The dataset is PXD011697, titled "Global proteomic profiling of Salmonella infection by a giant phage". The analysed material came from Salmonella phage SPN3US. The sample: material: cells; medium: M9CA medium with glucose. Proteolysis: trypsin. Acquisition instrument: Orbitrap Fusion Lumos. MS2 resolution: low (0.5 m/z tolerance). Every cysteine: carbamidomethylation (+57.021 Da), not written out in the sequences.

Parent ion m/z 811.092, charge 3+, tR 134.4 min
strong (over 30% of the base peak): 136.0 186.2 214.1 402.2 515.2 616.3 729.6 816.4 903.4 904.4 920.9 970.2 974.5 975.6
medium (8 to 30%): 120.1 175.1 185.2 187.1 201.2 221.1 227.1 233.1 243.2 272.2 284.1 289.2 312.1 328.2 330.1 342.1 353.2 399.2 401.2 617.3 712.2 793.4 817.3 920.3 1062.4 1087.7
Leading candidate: NVNADMATGEIEVLASSLTIINR [confident]
Mods: none | Calculated mass: 2430.2424 Da | Intensity explained: 46% | Cleavages seen: 12 of 22 | Precursor neutral mass: 2430.254 Da
Peak annotations: [(175.1, "y1"), (289.2, "y2"), (402.2, "y3"), (515.2, "y4"), (616.3, "y5"), (816.4, "y7"), (903.4, "y8"), (974.5, "y9"), (1087.7, "y10"), (214.1, "b2"), (328.2, "b3"), (399.2, "b4"), (272.2, "y2-NH3"), (729.6, "b14^2 or y6"), (617.3, "y5 isotope"), (904.4, "y8 isotope"), (975.6, "y9 isotope")]